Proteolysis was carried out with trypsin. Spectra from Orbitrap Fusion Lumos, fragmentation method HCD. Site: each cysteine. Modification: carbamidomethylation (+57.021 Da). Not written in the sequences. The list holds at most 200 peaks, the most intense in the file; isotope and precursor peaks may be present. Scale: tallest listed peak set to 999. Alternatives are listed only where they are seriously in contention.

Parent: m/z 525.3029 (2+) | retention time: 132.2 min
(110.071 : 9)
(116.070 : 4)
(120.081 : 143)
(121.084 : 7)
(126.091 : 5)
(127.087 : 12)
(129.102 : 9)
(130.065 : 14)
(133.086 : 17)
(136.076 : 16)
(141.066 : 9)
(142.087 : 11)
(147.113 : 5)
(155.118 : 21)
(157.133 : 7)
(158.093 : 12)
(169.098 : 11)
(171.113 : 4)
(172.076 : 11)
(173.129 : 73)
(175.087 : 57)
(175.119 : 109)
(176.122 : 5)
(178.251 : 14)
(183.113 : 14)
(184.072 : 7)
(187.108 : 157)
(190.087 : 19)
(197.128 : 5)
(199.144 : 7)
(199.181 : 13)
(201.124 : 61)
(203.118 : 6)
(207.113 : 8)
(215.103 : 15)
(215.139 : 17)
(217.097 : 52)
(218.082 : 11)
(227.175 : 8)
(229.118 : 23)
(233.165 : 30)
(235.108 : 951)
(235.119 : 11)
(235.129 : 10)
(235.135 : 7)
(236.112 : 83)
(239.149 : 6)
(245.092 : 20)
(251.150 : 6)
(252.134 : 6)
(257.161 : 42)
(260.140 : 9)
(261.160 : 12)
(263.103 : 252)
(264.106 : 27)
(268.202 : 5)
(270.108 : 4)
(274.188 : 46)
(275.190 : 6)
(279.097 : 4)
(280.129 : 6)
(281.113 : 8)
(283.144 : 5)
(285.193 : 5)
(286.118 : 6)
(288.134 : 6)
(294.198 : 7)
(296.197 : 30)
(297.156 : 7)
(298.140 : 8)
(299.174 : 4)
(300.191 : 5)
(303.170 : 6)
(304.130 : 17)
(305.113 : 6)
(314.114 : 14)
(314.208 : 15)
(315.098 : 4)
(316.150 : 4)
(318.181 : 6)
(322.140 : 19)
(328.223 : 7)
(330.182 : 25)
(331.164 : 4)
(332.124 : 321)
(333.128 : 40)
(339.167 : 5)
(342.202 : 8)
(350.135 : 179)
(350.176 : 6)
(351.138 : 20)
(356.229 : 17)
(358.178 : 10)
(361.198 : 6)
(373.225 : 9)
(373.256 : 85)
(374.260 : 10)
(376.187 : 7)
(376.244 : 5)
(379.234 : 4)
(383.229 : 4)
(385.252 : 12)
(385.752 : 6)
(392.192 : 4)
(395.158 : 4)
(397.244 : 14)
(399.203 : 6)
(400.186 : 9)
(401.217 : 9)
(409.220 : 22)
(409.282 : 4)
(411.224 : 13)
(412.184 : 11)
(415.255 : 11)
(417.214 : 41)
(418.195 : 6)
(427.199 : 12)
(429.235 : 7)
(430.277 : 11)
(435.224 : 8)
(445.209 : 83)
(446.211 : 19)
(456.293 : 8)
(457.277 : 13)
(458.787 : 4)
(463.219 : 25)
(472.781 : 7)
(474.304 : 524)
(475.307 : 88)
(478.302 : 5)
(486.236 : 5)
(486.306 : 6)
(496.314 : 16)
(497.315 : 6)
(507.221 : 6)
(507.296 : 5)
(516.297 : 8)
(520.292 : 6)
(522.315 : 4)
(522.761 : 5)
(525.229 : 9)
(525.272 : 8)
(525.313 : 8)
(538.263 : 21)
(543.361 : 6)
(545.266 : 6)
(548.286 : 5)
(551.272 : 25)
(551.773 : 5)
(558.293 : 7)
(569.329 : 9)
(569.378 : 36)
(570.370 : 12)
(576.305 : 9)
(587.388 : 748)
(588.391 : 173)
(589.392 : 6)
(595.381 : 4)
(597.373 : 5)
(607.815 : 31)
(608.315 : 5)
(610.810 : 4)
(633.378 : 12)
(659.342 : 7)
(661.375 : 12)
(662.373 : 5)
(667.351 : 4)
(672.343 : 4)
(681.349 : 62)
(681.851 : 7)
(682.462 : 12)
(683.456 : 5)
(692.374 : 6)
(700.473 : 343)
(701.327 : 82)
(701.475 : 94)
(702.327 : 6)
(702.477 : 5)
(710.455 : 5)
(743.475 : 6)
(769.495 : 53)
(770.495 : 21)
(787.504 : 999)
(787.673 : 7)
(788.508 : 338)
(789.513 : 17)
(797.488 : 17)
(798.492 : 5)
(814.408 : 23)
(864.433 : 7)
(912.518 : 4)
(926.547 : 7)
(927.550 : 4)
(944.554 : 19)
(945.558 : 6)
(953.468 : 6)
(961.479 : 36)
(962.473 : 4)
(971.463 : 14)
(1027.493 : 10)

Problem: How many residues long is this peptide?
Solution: The peptide has 9 residues.

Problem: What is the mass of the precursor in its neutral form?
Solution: The calculation (m/z − 1.00728) × 2 returns 1048.591 Da.

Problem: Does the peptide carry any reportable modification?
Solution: No, none.

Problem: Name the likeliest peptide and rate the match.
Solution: DFSLLTVVR
Probability: 99%

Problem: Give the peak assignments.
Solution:
787.504 → y7
235.108 → a2
587.388 → y5
474.304 → y4
700.473 → y6
788.508 → y7 M+1
332.124 → b3-H2O
263.103 → b2
350.135 → b3
588.391 → y5 M+1
120.081 → F immonium
175.119 → y1
701.475 → y6 M+1
475.307 → y4 M+1
373.256 → y3
445.209 → b4-H2O
173.129 → int. SL-CO
201.124 → int. SL
769.495 → y7-H2O
274.188 → y2
257.161 → y2-NH3
333.128 → b3-H2O M+1
569.378 → y5-H2O
296.197 → int. SLL-H2O
264.106 → b2 M+1
463.219 → b4
770.495 → y7-H2O M+1
245.092 → b2-H2O
351.138 → b3 M+1
446.211 → b4-H2O M+1
322.140 → a3
789.513 → y7 M+2
356.229 → y3-NH3
215.139 → int. LT
314.208 → int. SLL
183.113 → int. SL-H2O
199.181 → int. LL-CO
457.277 → y4-NH3
682.462 → y6-H2O
385.252 → y7-H2O(2+)
158.093 → y1-NH3
415.255 → int. SLLT
374.260 → y3 M+1
576.305 → b5
435.224 → a4
516.297 → p-H2O(2+)
227.175 → int. LL
456.293 → y4-H2O
199.144 → int. VV
558.293 → b5-H2O
121.084 → F immonium M+1
294.198 → y5(2+)
659.342 → b6-H2O
328.223 → int. LLT
385.752 → y7-H2O(2+) M+1
275.190 → y2 M+1
589.392 → y5 M+2
197.128 → int. LT-H2O
702.477 → y6 M+2
300.191 → int. TVV
176.122 → y1 M+1
285.193 → y5-H2O(2+)
458.787 → y8-H2O(2+)

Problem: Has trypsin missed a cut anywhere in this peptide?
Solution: No.

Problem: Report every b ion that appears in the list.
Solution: b2, b3, b4 and b5.